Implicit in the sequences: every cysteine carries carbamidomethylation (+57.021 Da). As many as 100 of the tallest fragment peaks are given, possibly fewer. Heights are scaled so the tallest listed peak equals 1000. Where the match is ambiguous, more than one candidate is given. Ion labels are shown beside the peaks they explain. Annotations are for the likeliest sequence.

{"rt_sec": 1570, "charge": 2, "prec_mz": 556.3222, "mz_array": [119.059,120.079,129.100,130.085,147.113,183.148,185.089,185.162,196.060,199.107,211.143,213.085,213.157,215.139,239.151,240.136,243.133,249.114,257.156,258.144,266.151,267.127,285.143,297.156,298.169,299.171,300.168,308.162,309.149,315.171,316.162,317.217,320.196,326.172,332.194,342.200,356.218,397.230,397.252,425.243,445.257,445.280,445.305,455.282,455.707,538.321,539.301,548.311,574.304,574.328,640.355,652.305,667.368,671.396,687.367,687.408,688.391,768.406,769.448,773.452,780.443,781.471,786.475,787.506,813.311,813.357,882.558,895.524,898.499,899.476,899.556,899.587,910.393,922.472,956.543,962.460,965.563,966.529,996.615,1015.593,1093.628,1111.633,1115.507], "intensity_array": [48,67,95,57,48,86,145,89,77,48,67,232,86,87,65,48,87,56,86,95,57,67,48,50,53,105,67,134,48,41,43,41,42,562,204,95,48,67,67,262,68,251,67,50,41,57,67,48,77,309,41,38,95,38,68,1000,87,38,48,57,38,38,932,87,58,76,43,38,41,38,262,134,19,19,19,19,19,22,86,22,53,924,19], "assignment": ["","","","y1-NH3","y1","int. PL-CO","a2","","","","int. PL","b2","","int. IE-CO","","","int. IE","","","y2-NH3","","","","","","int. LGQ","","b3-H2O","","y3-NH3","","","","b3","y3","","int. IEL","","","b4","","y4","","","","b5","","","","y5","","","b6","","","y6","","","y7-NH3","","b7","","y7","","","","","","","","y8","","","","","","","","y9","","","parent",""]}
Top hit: DPLVIELGQK [0.99]
Mods: none | Molecular formula: C50H86N12O16 | Bond coverage: 8 of 9 | Source protein: Peptidyl-prolyl cis-trans isomerase FKBP11 (Fkbp11, Q9D1M7) | Position in protein: 81-90 | Stretches of unproven order: G8-Q9

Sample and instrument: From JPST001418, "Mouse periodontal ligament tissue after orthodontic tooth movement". The sample was obtained from Mus musculus. Sample conditions: strain: C57BL/6J; material: periodontal ligament, distal side (tension); treatment: orthodontic tooth movement (Ni-Ti coil spring, 25 gf); time: 14 days. Digestion was done with trypsin. Note that the instrument was TripleTOF 5600.